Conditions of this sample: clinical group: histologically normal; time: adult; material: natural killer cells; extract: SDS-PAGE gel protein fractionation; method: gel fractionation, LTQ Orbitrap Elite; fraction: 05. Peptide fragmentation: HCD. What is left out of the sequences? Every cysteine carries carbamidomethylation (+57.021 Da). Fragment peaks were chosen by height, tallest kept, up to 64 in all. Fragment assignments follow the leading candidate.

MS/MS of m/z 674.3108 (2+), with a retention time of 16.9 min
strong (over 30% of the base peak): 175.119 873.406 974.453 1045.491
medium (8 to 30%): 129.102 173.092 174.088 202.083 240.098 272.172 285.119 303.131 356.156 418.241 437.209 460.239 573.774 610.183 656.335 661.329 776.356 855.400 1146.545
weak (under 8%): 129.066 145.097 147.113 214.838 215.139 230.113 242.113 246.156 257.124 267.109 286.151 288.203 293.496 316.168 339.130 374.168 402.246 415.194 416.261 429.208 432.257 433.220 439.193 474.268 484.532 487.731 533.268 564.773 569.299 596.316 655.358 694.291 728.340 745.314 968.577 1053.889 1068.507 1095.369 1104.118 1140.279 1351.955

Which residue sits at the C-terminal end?
K (lysine).

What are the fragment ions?
147.113 is y1, 418.241 is y3, 533.268 is y4, 661.329 is y5, 776.356 is y6, 873.406 is y7, 437.209 is y7 2+, 974.453 is y8, 487.731 is y8 2+, 1045.491 is y9, 1146.545 is y10, 573.774 is y10 2+, 202.083 is b2, 303.131 is b3, 374.168 is b4, 129.102 is y1-H2O, 855.400 is y7-H2O, 564.773 is y10-H2O 2+, 285.119 is b3-H2O, 356.156 is b4-H2O, 174.088 is a2, 145.097 is int. TA-CO, 173.092 is int. TA

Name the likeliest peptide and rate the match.
- NSTATPDQDRDK, confident, 99%

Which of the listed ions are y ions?
y1, y3, y4, y5, y6, y7, y8, y9 and y10.

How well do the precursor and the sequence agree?
The m/z should be 674.3104 in theory, so the error is +0.6 ppm.